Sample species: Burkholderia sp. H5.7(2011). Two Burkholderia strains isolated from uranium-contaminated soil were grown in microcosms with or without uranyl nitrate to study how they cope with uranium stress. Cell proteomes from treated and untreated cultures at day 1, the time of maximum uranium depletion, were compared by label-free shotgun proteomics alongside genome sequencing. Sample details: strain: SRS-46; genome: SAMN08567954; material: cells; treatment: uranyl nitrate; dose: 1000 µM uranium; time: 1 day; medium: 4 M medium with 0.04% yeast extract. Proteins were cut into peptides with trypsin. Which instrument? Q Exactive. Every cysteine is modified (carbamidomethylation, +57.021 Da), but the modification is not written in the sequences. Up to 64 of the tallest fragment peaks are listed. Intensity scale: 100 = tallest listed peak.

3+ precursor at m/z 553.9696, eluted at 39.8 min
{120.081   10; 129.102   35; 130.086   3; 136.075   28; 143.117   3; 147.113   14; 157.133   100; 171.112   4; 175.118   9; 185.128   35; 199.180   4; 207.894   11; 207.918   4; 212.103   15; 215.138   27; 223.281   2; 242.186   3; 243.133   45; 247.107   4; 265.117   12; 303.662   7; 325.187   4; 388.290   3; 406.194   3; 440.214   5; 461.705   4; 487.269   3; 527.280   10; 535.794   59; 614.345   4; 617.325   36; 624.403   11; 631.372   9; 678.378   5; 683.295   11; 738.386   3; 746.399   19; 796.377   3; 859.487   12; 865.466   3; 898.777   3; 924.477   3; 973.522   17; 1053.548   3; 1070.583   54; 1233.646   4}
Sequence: AILEYPNIDQDLKK - 99%
Precursor error: -0.6 ppm
Observed mass: 1658.887 Da
Order taken from the database: A1-I2, L3-E4, Q10-D11, L12-K13
Labelled peaks: 157.133 = a2, 535.794 = y9 2+, 1070.583 = y9, 243.133 = int LE, 617.325 = y10 2+, 129.102 = y1-H2O, 185.128 = b2, 136.075 = immonium Y, 215.138 = int LE-CO, 746.399 = y6, 973.522 = y8, 212.103 = int PN, 147.113 = y1, 859.487 = y7, 683.295 = int PNIDQD, 527.280 = y9-NH3 2+, 631.372 = y5, 440.214 = int PNID, 1233.646 = y10, 325.187 = int PNI, 614.345 = y5-NH3, 388.290 = y3, 1053.548 = y9-NH3, 738.386 = y12 2+, 242.186 = int LK, 406.194 = int LEY, 487.269 = y8 2+, 130.086 = y1-NH3